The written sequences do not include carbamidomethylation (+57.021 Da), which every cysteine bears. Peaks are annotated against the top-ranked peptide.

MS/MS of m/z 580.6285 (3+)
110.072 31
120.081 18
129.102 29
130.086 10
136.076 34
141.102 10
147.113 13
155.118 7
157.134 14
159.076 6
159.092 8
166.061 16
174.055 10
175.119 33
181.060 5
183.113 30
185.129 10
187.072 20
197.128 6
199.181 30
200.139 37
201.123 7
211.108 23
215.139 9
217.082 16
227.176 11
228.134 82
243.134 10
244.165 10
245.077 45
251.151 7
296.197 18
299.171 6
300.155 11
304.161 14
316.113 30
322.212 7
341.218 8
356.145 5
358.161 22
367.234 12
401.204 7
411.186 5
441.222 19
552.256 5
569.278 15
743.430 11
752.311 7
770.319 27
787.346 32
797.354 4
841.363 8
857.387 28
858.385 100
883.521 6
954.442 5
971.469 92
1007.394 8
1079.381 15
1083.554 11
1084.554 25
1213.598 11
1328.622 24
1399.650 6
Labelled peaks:
- 110.072: Imm-H
- 157.134: internal LA-CO
- 159.076: internal AD-CO
- 159.092: Imm-W
- 175.119: y1
- 185.129: internal LA
- 187.072: internal AD
- 199.181: internal LL-CO
- 200.139: a2
- 211.108: b2-NH3
- 215.139: internal EL-CO
- 217.082: internal DE-CO
- 227.176: internal LL
- 228.134: b2
- 243.134: internal EL
- 245.077: internal DE
- 299.171: internal NLA
- 300.155: internal LAD
- 304.161: y2
- 316.113: internal ADE
- 341.218: b3
- 358.161: internal DEL
- 441.222: y3
- 552.256: y4-NH3
- 569.278: y4
- 770.319: y5-NH3
- 787.346: y5
- 841.363: y6-NH3
- 858.385: y6
- 954.442: y7-NH3
- 971.469: y7
- 1084.554: y8
- 1213.598: y9
- 1328.622: y10
- 1399.650: y11
Interpretation: INLADELLAW(diox)QHER, 90%
Formula: C76H118N22O25
Calculated monoisotopic mass: 1738.8638 Da
Mass error: -0.1 ppm
Bonds covered: 12 of 13
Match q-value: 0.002
Neutral mass: 1738.864 Da

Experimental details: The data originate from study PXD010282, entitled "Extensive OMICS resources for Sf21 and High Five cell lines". The study's record names Spodoptera frugiperda and Trichoplusia ni. The sample was digested using trypsin. Charge deconvolution was applied to those fragments whose charge was readable.